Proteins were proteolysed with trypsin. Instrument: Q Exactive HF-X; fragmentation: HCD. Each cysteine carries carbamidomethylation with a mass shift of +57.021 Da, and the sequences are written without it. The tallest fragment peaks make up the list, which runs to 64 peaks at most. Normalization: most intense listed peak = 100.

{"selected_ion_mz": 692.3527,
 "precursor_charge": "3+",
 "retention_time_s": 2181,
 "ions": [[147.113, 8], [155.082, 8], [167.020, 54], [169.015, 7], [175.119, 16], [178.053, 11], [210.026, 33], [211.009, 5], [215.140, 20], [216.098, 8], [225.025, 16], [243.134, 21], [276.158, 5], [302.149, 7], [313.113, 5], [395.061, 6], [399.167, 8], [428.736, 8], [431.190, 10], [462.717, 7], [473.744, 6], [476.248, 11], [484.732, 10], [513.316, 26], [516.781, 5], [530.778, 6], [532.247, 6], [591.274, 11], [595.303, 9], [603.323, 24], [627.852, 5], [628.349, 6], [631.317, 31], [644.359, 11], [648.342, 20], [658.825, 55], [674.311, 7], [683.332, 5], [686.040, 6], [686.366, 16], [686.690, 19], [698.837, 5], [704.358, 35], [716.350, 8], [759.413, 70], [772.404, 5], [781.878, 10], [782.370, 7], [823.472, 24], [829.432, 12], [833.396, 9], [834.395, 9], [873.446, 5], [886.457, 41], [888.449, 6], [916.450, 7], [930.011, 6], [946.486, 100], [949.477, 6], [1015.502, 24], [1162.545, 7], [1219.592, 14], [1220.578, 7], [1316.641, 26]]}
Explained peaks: 175.12 -> y1 | 513.32 -> y4 | 644.36 -> y5 | 772.40 -> y6 | 829.43 -> y7 | 886.46 -> y8 | 1015.50 -> y9 | 1219.59 -> y11 | 1316.64 -> y12 | 658.83 -> y12^2 | 916.45 -> y18^2 | 532.25 -> b6 | 631.32 -> b7 | 759.41 -> b8 | 428.74 -> b9^2 | 530.78 -> b11^2 | 595.30 -> b12^2 | 716.35 -> b15^2 | 781.88 -> b16^2 | 603.32 -> a7 | 686.69 -> prec-NH3^3 | 155.08 -> int. PG | 302.15 -> int. PGF | 431.19 -> int. PGFE
Best hit: SRSGGSVKPGFEGGQMPLQR - secure
Molecular formula: C87H143N29O28S
Calculated mass: 2074.0378 Da
Error: -0.7 ppm
Matched intensity: 45%
Backbone bonds with an ion: 12 of 19
Order not shown by the fragments: S1-R2, S3-S6, G10-F11, P17-Q19